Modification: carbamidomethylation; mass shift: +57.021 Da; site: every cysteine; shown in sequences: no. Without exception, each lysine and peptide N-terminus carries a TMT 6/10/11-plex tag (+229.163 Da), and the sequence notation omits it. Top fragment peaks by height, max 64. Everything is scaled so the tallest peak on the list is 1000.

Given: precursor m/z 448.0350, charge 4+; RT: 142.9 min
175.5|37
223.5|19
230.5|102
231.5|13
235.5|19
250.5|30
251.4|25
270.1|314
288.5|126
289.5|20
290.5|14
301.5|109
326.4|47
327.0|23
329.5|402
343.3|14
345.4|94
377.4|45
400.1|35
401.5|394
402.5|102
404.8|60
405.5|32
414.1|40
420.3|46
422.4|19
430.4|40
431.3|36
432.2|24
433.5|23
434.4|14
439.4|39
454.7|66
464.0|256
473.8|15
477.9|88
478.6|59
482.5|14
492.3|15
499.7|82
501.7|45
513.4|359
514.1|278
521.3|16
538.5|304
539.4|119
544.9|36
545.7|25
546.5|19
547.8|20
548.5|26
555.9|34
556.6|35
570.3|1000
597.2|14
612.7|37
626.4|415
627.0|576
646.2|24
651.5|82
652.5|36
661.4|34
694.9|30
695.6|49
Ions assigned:
y(2)	288.5
y(3)	401.5
y(4)	538.5
y(5)	651.5
y(11)^2	646.2
b(2)	499.7
b(4)	695.6
b(6)^2	477.9
b(7)^2	513.4
b(8)^2	570.3
b(9)^2	626.4
b(10)^3	464.0
y(3)+i	402.5
y(4)+i	539.4
y(5)+i	652.5
Peptide candidates:
- IRPVMQALLHIIR | 99%
PTMs: only the fixed ones
Formula: C79[13C]4H146N23[15N]O17S
Error: -0.8 ppm
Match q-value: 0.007
Protein's organism: Homo sapiens
Measured neutral mass: 1788.111 Da

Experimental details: The origin of the sample is Homo sapiens. Proteins were subjected to digestion with trypsin. Measured on Orbitrap Fusion Lumos (CID). Low-resolution MS/MS; allow 0.5 m/z on fragment masses.